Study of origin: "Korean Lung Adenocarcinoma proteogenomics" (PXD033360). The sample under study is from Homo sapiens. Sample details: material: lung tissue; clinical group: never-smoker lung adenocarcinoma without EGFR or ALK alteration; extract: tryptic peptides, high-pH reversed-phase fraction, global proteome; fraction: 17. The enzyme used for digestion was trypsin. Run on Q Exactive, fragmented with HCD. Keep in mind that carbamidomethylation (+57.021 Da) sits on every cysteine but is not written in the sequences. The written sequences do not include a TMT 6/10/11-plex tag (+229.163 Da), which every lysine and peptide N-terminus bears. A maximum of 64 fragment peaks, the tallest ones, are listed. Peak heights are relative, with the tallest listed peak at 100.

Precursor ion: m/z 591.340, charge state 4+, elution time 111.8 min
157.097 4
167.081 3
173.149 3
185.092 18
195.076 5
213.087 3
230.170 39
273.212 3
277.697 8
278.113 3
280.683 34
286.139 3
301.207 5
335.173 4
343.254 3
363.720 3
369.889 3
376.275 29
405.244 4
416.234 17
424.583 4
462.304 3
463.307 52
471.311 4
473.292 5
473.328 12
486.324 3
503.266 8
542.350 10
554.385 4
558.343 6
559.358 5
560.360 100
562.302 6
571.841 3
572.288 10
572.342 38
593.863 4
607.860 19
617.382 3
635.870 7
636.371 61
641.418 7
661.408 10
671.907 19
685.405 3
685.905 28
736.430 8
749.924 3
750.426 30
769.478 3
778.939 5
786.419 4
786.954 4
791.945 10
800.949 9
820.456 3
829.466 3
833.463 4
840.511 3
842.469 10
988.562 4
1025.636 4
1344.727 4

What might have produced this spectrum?
ADSSPVKAGVETTTPSK
How sure: firm

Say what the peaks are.
376.275 (y1); 463.307 (y2); 560.360 (y3); 280.683 (y3^2); 661.408 (y4); 301.207 (b1); 416.234 (b2); 503.266 (b3); 786.419 (b6); 572.342 (b7^2); 607.860 (b8^2); 636.371 (b9^2); 685.905 (b10^2); 750.426 (b11^2); 800.949 (b12^2); 542.350 (y3-H2O); 572.288 (b4-H2O); 791.945 (b12-H2O^2); 842.469 (b13-H2O^2); 273.212 (a1); 157.097 (GV internal); 167.081 (SP-H2O internal); 185.092 (SP internal); 286.139 (GVE internal); 486.324 (KAG internal); 554.385 (PVK internal); 230.170 (whole tag)
Further peaks fit a co-eluting peptide: LAGAPAPK, 2+, precursor 591.88. Ions: 471.311 (b3); 473.328 (y2); 641.418 (y4); 769.478 (y6); 840.511 (y7)